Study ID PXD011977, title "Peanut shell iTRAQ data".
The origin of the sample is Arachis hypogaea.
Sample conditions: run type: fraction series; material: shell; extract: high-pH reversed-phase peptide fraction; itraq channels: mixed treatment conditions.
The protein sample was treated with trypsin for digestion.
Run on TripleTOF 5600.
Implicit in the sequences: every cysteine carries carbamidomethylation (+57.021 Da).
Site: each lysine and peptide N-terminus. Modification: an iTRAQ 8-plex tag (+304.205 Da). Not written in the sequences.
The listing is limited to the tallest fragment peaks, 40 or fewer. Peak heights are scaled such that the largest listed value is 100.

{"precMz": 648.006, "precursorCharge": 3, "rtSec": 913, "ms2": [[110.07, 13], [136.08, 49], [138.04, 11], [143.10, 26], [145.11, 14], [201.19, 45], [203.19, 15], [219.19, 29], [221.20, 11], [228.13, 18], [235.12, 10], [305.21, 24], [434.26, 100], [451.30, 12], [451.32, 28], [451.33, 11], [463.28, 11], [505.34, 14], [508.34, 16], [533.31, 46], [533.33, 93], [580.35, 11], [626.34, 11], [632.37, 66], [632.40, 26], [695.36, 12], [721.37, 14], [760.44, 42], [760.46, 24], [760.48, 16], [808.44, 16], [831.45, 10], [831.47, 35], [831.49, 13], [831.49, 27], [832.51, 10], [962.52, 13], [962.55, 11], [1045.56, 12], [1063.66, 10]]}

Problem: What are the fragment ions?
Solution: y1 +K 451.32 | y2 +E 580.35 | y4 +NN 808.44 | b1 +E 434.26 | b2 +V 533.33 | b3 +V 632.40 | b4 +Q 760.46 | b5 +A 831.49 | b6 +M 962.52 | b7-H2O 1045.56 | a2 505.34 | tag ion 305.21

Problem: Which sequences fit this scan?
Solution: EVVQAMTANNEK
Confidence: almost certain

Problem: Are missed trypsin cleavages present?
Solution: Zero missed sites.

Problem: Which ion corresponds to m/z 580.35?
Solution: m/z 580.35 is y2: the last 2 residues (EK), charge 1+.

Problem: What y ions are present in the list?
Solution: y1, y2 and y4.